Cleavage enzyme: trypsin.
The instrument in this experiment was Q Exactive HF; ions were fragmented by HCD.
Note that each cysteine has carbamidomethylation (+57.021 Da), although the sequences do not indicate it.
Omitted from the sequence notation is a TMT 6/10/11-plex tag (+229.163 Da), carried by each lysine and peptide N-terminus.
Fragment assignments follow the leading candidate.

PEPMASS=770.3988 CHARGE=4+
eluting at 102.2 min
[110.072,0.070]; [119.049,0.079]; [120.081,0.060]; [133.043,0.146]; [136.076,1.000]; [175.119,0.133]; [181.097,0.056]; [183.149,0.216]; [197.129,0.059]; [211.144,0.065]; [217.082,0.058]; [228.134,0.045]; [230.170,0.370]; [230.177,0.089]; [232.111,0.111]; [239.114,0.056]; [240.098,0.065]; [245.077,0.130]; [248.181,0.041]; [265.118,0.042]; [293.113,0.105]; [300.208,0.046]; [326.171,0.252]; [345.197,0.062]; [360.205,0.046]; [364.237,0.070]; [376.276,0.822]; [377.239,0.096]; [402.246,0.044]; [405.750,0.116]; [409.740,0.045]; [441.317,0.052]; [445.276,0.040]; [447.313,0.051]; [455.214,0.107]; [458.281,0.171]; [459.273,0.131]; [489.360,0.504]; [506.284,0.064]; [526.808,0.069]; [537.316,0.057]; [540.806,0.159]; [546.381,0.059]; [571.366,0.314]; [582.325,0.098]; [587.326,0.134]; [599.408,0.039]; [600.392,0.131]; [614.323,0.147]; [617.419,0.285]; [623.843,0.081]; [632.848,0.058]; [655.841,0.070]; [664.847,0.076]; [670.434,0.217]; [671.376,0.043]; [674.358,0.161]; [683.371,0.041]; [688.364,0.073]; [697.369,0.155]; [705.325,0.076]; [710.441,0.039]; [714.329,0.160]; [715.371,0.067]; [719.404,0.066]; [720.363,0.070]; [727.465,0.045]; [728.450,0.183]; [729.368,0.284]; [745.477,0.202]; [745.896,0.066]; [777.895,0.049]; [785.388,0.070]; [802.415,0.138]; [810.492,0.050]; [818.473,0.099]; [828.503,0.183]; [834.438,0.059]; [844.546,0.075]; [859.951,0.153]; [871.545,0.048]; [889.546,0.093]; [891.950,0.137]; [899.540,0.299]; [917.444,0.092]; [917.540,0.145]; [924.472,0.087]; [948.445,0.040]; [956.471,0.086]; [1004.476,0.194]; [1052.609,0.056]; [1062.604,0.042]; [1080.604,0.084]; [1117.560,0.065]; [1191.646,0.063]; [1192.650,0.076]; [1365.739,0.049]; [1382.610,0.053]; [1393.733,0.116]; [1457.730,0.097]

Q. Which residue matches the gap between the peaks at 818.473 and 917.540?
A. The observed gap, 99.067, agrees with the residue mass of valine (V), 99.068.

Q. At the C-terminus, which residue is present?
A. Lysine [K].

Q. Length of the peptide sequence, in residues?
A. Number of residues: 21.

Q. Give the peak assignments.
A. 120.08 is immonium F, 133.04 is immonium C(cam), 136.08 is immonium Y, 183.15 is internal PI-CO, 211.14 is internal PI, 217.08 is internal DE-CO, 228.13 is internal VQ, 230.17 is cleaved tag, 245.08 is internal DE, 265.12 is internal EY-CO, 293.11 is internal EY, 326.17 is internal PID, 360.21 is b4++, 376.28 is y1, 409.74 is b5++, 455.21 is internal EPID, 459.27 is b6++, 489.36 is y2, 540.81 is b7++, 599.41 is y3-H2O, 600.39 is y3-NH3, 614.32 is b8++, 617.42 is y3, 655.84 is b9-H2O++, 664.85 is b9++, 719.40 is b4, 720.36 is b10-H2O++, 727.47 is y4-H2O, 728.45 is y4-NH3, 729.37 is b10++, 745.48 is y4, 777.90 is b11++, 802.42 is y11-H2O++, 818.47 is b5, 834.44 is b12++, 844.55 is y5, 889.55 is a6, 891.95 is b13++, 917.54 is b6, 956.47 is b14++, 1052.61 is a7, 1080.60 is b7, 1393.73 is b10-CH4SO, 1457.73 is b10

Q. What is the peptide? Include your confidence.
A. RGFEVVYM[Oxidation]TEPIDEYCVQQLK, 0.99
Likely also present: DLLVTGAYEISDQSGGAGGLR, 3+, precursor 770.07. Ions: 175.12 is y1, 402.25 is y4, 458.28 is b2, 571.37 is b3, 587.33 is y7, 670.43 is b4, 674.36 is y8, 828.50 is b6, 899.54 is b7, 917.44 is y10, 1004.48 is y11, 1062.60 is b8, 1117.56 is y12, 1191.65 is b9